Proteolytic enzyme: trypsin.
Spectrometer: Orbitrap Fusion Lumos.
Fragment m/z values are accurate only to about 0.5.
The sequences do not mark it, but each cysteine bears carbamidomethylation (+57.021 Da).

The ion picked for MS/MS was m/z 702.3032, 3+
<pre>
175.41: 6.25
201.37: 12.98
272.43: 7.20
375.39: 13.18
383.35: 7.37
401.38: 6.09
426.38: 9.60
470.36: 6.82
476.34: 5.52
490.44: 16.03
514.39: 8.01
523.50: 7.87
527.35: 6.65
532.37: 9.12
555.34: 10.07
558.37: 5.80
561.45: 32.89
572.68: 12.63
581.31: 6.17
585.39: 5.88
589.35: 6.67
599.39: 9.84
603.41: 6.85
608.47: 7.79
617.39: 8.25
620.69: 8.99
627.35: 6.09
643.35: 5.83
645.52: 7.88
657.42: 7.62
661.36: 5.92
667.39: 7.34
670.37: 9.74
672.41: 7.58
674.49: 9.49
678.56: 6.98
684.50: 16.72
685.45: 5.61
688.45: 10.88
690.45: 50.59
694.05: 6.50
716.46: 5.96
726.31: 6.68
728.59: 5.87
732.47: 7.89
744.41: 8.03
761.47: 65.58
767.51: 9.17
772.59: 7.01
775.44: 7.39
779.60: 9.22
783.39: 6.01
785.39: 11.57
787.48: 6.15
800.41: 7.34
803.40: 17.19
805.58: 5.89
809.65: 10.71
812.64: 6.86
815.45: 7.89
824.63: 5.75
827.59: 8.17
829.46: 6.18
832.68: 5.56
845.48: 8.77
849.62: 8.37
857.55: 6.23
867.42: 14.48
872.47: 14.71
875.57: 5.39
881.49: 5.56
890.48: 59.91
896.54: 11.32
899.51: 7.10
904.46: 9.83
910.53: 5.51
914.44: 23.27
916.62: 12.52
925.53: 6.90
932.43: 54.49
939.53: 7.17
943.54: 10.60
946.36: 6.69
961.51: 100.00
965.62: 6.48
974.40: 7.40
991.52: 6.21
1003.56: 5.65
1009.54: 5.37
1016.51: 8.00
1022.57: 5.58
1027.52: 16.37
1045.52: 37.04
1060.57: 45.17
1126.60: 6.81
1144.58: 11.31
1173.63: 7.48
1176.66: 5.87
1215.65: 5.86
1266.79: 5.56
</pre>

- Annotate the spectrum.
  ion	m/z
y3	375.39
y4	490.44
y5	561.45
y6	690.45
y7	761.47
y8	890.48
y9	961.51
y10	1060.57
y11	1173.63
y15++	809.65
b4	401.38
b6	617.39
b7	688.45
b8	803.40
b9	932.43
b10	1045.52
b11	1144.58
b12	1215.65
b12++	608.47
y6-H2O	672.41
y7-NH3	744.41
y8-H2O	872.47
y9-H2O	943.54
b4-H2O	383.35
b5-H2O	470.36
b7-H2O	670.37
b8-H2O	785.39
b9-H2O	914.44
b10-H2O	1027.52
b10-H2O++	514.39
b11-H2O	1126.60
a8	775.44
a9	904.46
b4++ or b2	201.37
b12-H2O++ or b6-H2O	599.39

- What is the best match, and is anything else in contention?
  EAAESEADEIVAEAEADAER - 90%